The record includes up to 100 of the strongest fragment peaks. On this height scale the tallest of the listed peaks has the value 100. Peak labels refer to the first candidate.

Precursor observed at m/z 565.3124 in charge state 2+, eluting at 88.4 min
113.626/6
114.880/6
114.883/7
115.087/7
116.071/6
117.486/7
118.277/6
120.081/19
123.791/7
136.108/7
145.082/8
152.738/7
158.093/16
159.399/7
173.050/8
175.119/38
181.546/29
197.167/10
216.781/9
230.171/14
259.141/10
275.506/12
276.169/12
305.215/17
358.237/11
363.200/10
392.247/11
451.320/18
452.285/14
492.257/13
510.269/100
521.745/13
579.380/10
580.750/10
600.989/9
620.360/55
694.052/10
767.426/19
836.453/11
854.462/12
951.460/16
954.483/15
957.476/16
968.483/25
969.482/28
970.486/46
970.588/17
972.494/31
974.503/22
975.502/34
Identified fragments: y1+ +R (175.12), y2+ +T (276.17), y3+ +S (363.20), y4+ +F (510.27), b1+ +(+304.21)-S (392.25), b3+ +LD (620.36), b4+ +F (767.43), b5+ +S (854.46), y1-NH3+ (158.09), y2-NH3+ (259.14), y4-H2O+ (492.26), b5-H2O+ (836.45), Imm-F (120.08), intact tag (305.22)
Top candidate: (+304.21)-SLDFSTR, 98%
Formula: C43[13C]7H81N11[15N]2O16 | Monoisotopic mass: 1128.6100 Da | Error: +0.2 ppm | Share of listed intensity explained: 40% | Backbone bonds with an ion: 5 of 6 | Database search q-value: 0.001 | From protein: SHC-transforming protein 3 (Shc3, Q61120) | Species: Mus musculus | Precursor neutral mass: 1128.610 Da | Stretches of unproven order: L2-D3

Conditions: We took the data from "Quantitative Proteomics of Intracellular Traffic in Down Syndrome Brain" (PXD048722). The sample derives from Mus musculus. Experimental condition: strain: Ts65Dn x B6C3F1 offspring; material: cerebral cortex synaptic fraction; extract: Triton-insoluble synaptic fraction. Enzymatic digestion was performed using trypsin. The data come from Orbitrap Fusion.